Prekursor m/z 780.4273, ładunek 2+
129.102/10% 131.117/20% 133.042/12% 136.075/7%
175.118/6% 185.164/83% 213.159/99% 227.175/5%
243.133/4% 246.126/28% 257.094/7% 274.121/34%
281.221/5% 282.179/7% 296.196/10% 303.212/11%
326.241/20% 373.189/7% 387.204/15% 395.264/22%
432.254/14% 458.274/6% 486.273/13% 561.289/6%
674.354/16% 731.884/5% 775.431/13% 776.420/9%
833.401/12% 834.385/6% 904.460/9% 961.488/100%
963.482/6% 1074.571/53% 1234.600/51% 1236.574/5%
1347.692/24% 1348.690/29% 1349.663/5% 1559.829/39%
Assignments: 303.212 (y(2)), 432.254 (y(3)), 561.289 (y(4)), 775.431 (y(6)), 904.460 (y(7)), 961.488 (y(8)), 1074.571 (y(9)), 1234.600 (y(10)), 1347.692 (y(11)), 674.354 (y(11)^2), 213.159 (b(2)), 326.241 (b(3)), 486.273 (b(4)), 129.102 (y(1)-H2O), 185.164 (a(2)), 458.274 (a(4)), 1559.829 (precursor), 227.175 (int. IL), 243.133 (int. LE), 246.126 (int. LC[+57.0215]-CO), 274.121 (int. LC[+57.0215]), 387.204 (int. ILC[+57.0215]), 133.042 (immonium C(cam)), 1348.690 (y(11) M+1)
Candidates, best first:
- VILC[+57.0215]IGETLEERK (99%)
Modified residues: carbamidomethylation on C4
Theoretical neutral mass: 1558.8389 Da
Intensity explained: 84%
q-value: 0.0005
Source protein: Triosephosphate isomerase (DASC09_015520, A0AAV5QHG6)
Measured neutral mass: 1558.840 Da

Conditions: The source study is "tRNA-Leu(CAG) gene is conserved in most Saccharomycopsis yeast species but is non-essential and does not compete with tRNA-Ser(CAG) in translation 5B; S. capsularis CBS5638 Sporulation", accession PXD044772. The sample was prepared from Saccharomycopsis capsularis. Recorded for this sample: strain: CBS5638; material: cells; treatment: sporulation; time: 24 days; medium: YM agar. Protease used: trypsin. Mass spectrometer: Q Exactive. Multiply charged fragments may be listed at their singly charged m/z, since the data were charge-deconvoluted.